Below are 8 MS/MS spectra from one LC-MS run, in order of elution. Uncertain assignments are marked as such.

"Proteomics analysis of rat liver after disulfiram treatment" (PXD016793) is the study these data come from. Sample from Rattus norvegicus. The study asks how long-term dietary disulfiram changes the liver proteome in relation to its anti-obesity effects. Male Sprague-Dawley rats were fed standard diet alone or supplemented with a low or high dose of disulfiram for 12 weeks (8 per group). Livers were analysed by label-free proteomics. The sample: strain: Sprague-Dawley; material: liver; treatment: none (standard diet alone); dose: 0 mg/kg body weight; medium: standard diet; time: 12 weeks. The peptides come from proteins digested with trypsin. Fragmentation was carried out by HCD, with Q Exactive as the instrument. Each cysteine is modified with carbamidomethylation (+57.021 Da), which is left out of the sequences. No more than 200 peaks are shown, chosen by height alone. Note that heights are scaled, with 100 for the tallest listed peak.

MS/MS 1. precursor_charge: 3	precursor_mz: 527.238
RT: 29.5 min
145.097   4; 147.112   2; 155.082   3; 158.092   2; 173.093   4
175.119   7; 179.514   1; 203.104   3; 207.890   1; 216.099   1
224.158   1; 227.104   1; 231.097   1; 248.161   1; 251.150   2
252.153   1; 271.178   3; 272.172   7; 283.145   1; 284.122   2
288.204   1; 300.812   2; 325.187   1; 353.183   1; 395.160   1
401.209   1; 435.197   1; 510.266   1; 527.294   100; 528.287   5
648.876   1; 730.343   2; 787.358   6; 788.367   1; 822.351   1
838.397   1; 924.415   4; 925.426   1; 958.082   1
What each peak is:
m/z 175.12: y(1)
m/z 272.17: y(2)
m/z 401.21: y(3)
m/z 730.34: y(6)
m/z 787.36: y(7)
m/z 924.42: y(8)
m/z 173.09: b(2)
m/z 158.09: y(1)-NH3
m/z 155.08: b(2)-H2O
m/z 284.12: b(3)-H2O
m/z 145.10: a(2)
m/z 203.10: internal-TE-CO
m/z 227.10: internal-PE
m/z 231.10: internal-TE
m/z 435.20: internal-PEAH
m/z 788.37: y(7) M+1
m/z 925.43: y(8) M+1
Best candidate: ATEGPEAHGAEEEPR
Probability correct: 90%
Explained intensity: 28%

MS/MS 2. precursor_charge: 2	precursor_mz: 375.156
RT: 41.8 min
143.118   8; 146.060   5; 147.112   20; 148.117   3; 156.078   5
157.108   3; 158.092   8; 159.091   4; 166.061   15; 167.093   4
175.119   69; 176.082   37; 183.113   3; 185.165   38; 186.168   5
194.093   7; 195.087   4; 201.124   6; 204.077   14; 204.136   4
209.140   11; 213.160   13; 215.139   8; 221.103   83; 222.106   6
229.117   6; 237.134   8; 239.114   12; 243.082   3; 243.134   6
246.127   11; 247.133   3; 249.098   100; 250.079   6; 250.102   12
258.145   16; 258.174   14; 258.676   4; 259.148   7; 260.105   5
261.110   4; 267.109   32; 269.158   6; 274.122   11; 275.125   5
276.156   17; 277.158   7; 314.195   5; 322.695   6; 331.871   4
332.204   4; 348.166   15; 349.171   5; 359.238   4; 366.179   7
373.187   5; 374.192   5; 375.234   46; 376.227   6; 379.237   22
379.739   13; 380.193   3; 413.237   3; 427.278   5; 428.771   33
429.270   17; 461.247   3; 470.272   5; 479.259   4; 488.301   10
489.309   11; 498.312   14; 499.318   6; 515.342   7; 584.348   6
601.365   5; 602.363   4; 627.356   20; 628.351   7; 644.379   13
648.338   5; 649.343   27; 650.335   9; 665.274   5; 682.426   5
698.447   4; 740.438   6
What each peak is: no assignments
Best candidate: none found

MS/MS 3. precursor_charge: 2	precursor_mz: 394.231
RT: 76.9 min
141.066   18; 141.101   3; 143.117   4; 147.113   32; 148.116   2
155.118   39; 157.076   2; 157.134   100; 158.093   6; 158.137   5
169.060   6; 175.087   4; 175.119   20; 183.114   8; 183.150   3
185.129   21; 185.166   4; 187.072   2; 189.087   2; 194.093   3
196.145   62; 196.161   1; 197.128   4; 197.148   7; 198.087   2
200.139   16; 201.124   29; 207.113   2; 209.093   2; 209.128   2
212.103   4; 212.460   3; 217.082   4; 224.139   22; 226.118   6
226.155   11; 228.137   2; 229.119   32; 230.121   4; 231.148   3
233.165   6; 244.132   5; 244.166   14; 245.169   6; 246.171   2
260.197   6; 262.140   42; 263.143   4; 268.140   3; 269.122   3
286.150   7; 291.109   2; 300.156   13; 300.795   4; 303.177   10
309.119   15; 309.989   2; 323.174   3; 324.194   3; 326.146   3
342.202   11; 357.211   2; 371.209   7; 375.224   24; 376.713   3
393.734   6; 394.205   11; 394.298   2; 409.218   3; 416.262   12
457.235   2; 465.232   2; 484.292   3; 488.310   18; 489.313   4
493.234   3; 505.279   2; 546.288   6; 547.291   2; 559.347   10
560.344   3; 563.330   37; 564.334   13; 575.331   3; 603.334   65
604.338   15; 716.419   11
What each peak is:
m/z 147.11: y(1)
m/z 262.14: y(2)
m/z 375.22: y(3)
m/z 488.31: y(4)
m/z 603.33: y(5)
m/z 716.42: y(6)
m/z 185.13: b(2)
m/z 300.16: b(3)
m/z 244.13: y(2)-H2O
m/z 357.21: y(3)-H2O
m/z 157.13: a(2)
m/z 342.20: internal-LDL
m/z 148.12: y(1) M+1
m/z 158.14: a(2) M+1
m/z 263.14: y(2) M+1
m/z 489.31: y(4) M+1
m/z 604.34: y(5) M+1
Best candidate: ALDLLDK
Probability correct: 80%
Runners-up: ALDLIDK (prob. 10%)

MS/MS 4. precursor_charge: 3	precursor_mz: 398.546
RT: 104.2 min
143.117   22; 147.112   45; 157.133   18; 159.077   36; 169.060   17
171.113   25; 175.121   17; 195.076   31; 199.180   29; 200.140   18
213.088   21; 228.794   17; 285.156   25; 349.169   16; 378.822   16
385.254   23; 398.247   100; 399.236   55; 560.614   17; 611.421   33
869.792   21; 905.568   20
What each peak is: no assignments
Best candidate: no confident match

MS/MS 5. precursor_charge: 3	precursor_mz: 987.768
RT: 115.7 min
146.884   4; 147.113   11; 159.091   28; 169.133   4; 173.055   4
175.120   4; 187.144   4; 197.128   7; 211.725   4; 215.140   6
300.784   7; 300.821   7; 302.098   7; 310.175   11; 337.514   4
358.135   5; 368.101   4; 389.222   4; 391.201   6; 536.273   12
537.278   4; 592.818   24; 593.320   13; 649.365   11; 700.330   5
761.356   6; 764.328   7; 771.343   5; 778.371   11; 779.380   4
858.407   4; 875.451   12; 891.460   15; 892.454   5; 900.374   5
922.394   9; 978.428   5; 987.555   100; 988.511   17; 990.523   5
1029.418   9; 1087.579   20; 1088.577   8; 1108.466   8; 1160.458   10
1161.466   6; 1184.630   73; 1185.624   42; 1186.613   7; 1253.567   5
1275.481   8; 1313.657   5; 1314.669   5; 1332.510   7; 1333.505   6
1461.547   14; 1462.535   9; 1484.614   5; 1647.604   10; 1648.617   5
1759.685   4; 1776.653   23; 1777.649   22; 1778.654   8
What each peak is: no assignments
Best candidate: none found
Several fragments fit a peptide of similar m/z: KPEDWDEEMDGEWEPPVIQNPEYK (3+), giving y(1) 147.11, y(2) 310.18, y(4) 536.27, y(6) 778.37, y(7) 891.46, b(7) 900.37, y(8) 990.52, b(8) 1029.42, y(9) 1087.58, b(9) 1160.46, y(10) 1184.63, b(10) 1275.48, b(11) 1332.51, b(12) 1461.55

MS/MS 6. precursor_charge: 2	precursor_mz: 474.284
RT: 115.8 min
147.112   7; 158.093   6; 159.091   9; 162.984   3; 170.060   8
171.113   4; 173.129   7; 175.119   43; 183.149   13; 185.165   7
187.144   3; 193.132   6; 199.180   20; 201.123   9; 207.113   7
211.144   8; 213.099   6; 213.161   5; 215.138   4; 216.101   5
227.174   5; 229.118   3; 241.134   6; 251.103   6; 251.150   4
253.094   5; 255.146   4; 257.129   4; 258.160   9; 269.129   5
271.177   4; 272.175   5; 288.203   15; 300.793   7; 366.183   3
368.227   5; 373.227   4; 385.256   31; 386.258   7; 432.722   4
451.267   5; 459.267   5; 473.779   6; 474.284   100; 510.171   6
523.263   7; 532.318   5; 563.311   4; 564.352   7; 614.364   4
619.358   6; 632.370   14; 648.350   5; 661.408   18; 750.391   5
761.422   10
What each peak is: no assignments
Best candidate: no reliable match

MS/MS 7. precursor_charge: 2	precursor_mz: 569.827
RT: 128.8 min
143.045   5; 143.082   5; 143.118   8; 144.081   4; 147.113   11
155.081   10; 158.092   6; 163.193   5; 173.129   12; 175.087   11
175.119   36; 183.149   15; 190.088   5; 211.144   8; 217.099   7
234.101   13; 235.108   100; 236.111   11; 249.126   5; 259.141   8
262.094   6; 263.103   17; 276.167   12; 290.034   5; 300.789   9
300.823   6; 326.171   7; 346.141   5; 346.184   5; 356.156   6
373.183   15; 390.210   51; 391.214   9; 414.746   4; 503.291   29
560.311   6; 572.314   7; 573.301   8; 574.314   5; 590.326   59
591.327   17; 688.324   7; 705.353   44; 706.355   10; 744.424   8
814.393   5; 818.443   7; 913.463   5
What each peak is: no assignments
Best candidate: none found

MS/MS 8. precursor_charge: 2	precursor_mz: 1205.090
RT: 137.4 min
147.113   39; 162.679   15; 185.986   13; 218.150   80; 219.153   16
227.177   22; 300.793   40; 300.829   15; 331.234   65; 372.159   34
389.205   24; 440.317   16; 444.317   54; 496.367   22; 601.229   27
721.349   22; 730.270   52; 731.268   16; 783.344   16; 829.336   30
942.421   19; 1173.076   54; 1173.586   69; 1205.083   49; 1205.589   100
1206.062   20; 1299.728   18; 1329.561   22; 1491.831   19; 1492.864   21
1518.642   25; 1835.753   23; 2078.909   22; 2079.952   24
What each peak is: no assignments
Best candidate: no confident match